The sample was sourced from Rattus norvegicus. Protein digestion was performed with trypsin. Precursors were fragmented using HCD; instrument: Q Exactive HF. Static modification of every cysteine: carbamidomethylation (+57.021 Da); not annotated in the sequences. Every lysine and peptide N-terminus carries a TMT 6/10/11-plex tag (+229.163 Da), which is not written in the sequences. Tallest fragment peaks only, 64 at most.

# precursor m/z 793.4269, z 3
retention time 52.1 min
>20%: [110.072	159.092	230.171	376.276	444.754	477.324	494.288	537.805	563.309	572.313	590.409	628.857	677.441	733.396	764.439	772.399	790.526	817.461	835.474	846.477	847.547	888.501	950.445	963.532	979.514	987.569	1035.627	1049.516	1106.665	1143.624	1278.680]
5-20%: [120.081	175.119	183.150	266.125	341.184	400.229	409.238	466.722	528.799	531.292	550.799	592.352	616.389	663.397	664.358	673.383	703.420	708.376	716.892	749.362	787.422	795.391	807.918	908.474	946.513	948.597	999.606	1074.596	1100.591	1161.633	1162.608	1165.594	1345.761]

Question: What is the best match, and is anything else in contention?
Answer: YVGDMLAWLHQATASEK
Chance of being right: 99%
Competing matches: none close

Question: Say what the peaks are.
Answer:
376.28  y1
835.47  y6
110.07  immonium H
979.51  b7
159.09  immonium W
230.17  cleaved tag
764.44  y5
963.53  y7
1278.68  b9
817.46  y6-H2O
772.40  b11++
1165.59  b8
550.80  y8++
664.36  b4
592.35  y3
1100.59  y8
409.24  y6-H2O++
795.39  b5
708.38  b10++
787.42  p-H2O+++
908.47  b6
807.92  b12++
946.51  y7-NH3
Further peaks fit a co-eluting peptide: ATTLSNAVSSLASTGLSLTK/3 at m/z 794.13, with y2 477.32, y3 590.41, b4 616.39, y4 677.44, b5 703.42, y5 790.53, y6 847.55, b7 888.50, y7 948.60, b8 987.57, y8 1035.63, b9 1074.60, y9 1106.67, b10 1161.63, b12 1345.76